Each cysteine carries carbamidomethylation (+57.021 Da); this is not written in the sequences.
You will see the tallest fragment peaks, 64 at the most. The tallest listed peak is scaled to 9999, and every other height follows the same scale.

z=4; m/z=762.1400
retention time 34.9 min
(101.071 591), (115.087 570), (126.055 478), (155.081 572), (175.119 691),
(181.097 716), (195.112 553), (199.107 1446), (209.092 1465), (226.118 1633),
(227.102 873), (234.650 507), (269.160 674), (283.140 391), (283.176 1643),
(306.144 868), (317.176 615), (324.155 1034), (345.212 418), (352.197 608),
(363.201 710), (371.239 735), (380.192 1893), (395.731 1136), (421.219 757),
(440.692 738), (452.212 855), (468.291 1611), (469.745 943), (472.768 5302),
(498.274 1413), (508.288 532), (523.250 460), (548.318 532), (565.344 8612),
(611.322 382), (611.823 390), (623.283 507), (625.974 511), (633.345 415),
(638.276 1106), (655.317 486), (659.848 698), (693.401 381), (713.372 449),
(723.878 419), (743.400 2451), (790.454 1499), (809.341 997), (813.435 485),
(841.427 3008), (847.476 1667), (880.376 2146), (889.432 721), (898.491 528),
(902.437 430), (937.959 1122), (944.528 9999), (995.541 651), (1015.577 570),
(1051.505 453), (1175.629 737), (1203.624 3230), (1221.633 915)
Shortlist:
1) EPPPPGRQPPPAPPEQADGNAPGPQPPPVR as its M+1 isotope (confidence 0.90)
Intensity explained: 76%; Species: Homo sapiens
Annotated peaks: 101.071 = imm(Q) | 155.081 = PG internal | 175.119 = y1 | 195.112 = PP internal | 199.107 = a2 | 209.092 = b2-H2O | 226.118 = QP internal | 227.102 = b2 | 234.650 = y4²⁺ | 283.140 = NAP internal | 283.176 = y5²⁺ | 306.144 = b3-H2O | 324.155 = b3 | 363.201 = PPPA internal | 371.239 = y3 | 380.192 = PGPQ internal | 395.731 = y7²⁺ | 421.219 = b8-H2O²⁺ | 452.212 = PPEQ internal | 468.291 = y4 | 469.745 = b9-H2O²⁺ | 472.768 = y9²⁺ | 508.288 = y10²⁺ | 523.250 = PPEQA internal | 548.318 = y5-NH3 | 565.344 = y5 | 611.322 = b12²⁺ | 611.823 = b12²⁺ isotope | 633.345 = PPPGRQ internal | 638.276 = PPEQAD internal | 659.848 = b13²⁺ | 693.401 = y6 | 713.372 = b7-H2O | 790.454 = y7 | 841.427 = b8-H2O | 847.476 = y8 | 944.528 = y9 | 1203.624 = b12-H2O | 1221.633 = b12

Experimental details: The biological source of the sample is Homo sapiens. Protease used: trypsin. Dissociation method: HCD.